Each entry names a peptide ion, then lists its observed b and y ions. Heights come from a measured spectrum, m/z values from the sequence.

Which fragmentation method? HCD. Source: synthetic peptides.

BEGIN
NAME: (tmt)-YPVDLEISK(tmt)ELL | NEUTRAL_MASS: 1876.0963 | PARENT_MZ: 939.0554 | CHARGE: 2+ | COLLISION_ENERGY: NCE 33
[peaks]
393.234;1000[b1]  704.382;368[b4]  1484.877;368[y11]  816.966;316[b10^2]  873.508;316[b11^2]  817.466;211[b5]  1173.729;211[y8]  818.518;158[y5]  752.445;105[b9^2]  931.603;105[y6]
946.508;105[b6]  589.355;53[b3]  742.942;53[y11^2]  1060.645;53[y7]  1288.756;53[y9]
END

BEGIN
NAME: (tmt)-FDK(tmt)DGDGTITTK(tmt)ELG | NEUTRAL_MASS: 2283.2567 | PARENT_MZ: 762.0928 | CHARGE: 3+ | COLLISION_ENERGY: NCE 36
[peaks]
568.803;1000[b6^2]  482.779;710[b4^2]  647.838;280[b8^2]  492.266;270[b2]  877.519;210[y6]  1148.672;200[y9]  776.472;130[y5]  704.380;120[b9^2]  675.424;110[y4]  897.006;110[y13^2]
597.314;90[b7^2]  1320.721;90[y11]  377.239;80[b1]  754.904;70[b10^2]  990.603;60[y7]  964.550;50[b4]  1136.599;50[b6]  425.265;40[b3^2]  511.290;40[b5^2]  954.520;40[y14^2]
805.427;30[b11^2]  1091.651;20[y8]  1294.668;20[b8]  1407.752;20[b9]  1193.620;10[b7]  1435.748;10[y12]
END

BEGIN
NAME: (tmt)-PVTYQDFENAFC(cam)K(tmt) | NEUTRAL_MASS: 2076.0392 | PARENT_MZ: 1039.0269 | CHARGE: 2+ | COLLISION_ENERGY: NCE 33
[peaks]
426.291;1000[b2]  933.488;900[b6]  536.306;800[y2]  527.339;700[b3]  376.276;600[y1]  1144.566;600[y7]  683.375;500[y3]  868.455;500[y5]  690.402;400[b4]  754.412;300[y4]
818.461;300[b5]  1259.593;300[y8]  997.497;200[y6]  1080.556;200[b7]  1209.599;200[b8]  1387.651;200[y9]  1394.679;200[b10]  1323.642;100[b9]  1550.715;100[y10]  1651.762;100[y11]
END

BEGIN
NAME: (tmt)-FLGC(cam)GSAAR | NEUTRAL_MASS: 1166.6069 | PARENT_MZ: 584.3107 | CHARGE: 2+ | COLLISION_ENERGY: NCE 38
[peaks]
175.119;1000[y1]  377.239;440[b1]  791.383;360[y8]  851.428;290[b6]  678.299;280[y7]  490.323;220[b2]  922.465;220[b7]  993.503;180[b8]  547.344;150[b3]  764.396;140[b5]
707.375;130[b4]  461.247;70[y5]  246.156;40[y2]
END

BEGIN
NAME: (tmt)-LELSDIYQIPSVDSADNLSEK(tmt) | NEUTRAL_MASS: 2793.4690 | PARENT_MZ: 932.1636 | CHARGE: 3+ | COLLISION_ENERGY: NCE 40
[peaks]
787.440;1000[b5]  900.524;460[b6]  376.276;300[y1]  592.350;230[y3]  1063.587;230[b7]  1191.646;170[b8]  472.297;160[b2]  343.254;130[b1]  819.477;120[y5]  585.381;90[b3]
1490.754;90[y12]  505.318;80[y2]  934.504;80[y6]  672.413;70[b4]  1207.600;70[y9]  705.434;60[y4]  1092.573;60[y8]  1005.541;30[y7]  1304.730;20[b9]
END

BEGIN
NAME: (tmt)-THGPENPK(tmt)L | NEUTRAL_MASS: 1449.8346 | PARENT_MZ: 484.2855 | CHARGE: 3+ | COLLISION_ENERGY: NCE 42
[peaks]
525.298;1000[b3]  586.413;790[y3]  234.642;630[b2^2]  468.277;520[b2]  331.218;440[b1]  263.153;410[b3^2]  489.360;380[y2]  376.200;200[b5^2]  700.456;120[y4]  433.222;100[b6^2]
311.679;90[b4^2]  865.437;60[b6]  293.710;50[y3^2]  751.394;50[b5]  132.102;40[y1]  829.498;40[y5]
END

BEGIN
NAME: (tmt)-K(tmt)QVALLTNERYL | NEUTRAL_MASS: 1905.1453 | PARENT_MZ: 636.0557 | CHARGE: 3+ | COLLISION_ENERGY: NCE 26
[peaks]
443.300;1000[b4^2]  407.781;950[b3^2]  499.842;940[b5^2]  556.384;710[b6^2]  358.247;370[b2^2]  728.450;360[b9^2]  606.908;350[b7^2]  451.266;320[y3]  795.400;320[y6]  908.484;270[y7]
1092.605;270[y9]  663.929;250[b8^2]  1021.568;230[y8]  294.218;220[b1^2]  295.165;140[y2]  694.352;140[y5]  587.428;80[b1]  580.309;50[y4]  1191.673;50[y10]  1319.732;50[y11]
132.102;40[y1]
END

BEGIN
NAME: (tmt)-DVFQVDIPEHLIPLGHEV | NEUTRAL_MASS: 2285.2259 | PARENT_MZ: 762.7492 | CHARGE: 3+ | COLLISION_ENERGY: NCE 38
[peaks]
933.488;1000[b6]  651.346;490[y6]  705.367;400[b10^2]  818.461;380[b5]  761.909;360[b11^2]  719.393;340[b4]  1046.572;330[b7]  591.334;320[b3]  444.266;240[b2]  1272.667;130[b9]
764.430;120[y7]  384.188;110[y3]  441.209;110[y4]  345.197;100[b1]  1240.668;60[y11]  952.030;50[b15^2]  507.790;40[y9^2]  554.293;40[y5]  877.514;40[y8]  572.311;30[y10^2]
620.838;30[y11^2]  1014.573;30[y9]  677.380;20[y12^2]  923.519;20[b14^2]  1143.625;20[b8]  247.129;10[y2]
END

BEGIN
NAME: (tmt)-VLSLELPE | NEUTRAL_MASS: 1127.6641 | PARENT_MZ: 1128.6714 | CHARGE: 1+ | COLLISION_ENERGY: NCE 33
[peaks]
771.481;1000[b5]  884.565;460[b6]  529.355;240[b3]  329.239;200[b1]  642.439;190[b4]  442.323;170[b2]  245.113;60[y2]
END

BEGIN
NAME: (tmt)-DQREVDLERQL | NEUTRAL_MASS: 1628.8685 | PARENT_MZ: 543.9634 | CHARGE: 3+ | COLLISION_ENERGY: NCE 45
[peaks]
345.197;1000[b1]  486.751;740[b6^2]  545.304;200[y4]  658.388;170[y5]  315.182;120[b3^2]  473.256;120[b2]  379.703;110[b4^2]  416.262;110[y3]  607.814;100[b8^2]  773.415;90[y6]
132.102;80[y1]  643.347;80[y10^2]  543.293;70[b7^2]  429.238;50[b5^2]  872.484;40[y7]  260.160;30[y2]  1001.526;30[y8]  972.495;20[b6]
END

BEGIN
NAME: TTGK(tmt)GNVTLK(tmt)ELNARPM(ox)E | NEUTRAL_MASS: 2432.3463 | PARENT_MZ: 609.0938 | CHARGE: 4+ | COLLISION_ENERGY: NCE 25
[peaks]
773.927;1000[y11^2]  723.403;375[y10^2]  744.424;375[y16^3]  823.461;375[y12^2]  444.261;250[b7^2]  666.861;250[y9^2]  733.330;250[y6]  148.060;125[y1]  486.973;125[b10^3]  725.417;125[y15^3]
908.993;125[y14^2]
END

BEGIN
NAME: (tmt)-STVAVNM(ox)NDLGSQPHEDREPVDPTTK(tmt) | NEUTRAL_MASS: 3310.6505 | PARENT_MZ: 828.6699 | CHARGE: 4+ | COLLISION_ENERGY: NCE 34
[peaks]
675.424;1000[y4]  875.452;670[y13^2]  687.424;510[b5]  588.355;480[b4]  1011.508;370[y16^2]  517.318;230[b3]  801.467;200[b6]  1068.050;130[y17^2]  982.997;110[y15^2]  879.752;100[b22^3]
338.216;80[y4^2]  477.323;80[y2]  583.970;80[y13^3]  758.396;80[y11^2]  1182.585;80[y19^2]  376.276;70[y1]  1177.572;70[b9]  693.875;60[y10^2]  826.926;60[y12^2]  939.481;60[y14^2]
986.572;60[y7]  578.371;50[y3]  636.361;50[y9^2]  790.451;50[y5]  1125.564;50[y18^2]  418.250;40[b2]  776.036;20[b19^3]
END